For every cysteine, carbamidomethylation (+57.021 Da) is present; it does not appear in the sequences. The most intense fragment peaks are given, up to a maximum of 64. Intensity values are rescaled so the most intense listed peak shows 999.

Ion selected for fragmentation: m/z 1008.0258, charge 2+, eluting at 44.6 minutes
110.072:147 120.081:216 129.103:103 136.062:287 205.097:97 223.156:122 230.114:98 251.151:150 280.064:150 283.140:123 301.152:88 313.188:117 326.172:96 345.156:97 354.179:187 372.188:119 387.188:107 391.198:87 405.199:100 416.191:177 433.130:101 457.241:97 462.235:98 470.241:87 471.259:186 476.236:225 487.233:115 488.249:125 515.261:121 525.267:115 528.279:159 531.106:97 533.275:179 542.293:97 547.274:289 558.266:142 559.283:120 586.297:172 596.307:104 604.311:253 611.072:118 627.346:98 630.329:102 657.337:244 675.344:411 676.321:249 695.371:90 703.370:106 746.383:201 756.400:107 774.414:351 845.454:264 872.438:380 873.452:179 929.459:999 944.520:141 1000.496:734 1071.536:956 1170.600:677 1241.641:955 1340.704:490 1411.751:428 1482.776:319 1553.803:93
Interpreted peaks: 457.241 = y4-NH3, 1411.751 = y13-H2O, 1482.776 = y14-H2O
Best hit: ASGLGEAGMGAWLRAIGLER, 35%
Observed mass: 2014.037 Da

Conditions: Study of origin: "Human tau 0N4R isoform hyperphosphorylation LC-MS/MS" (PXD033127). The specimen is from Homo sapiens. Peptides were produced with trypsin as the protease. Measurements were performed with Q Exactive as the instrument.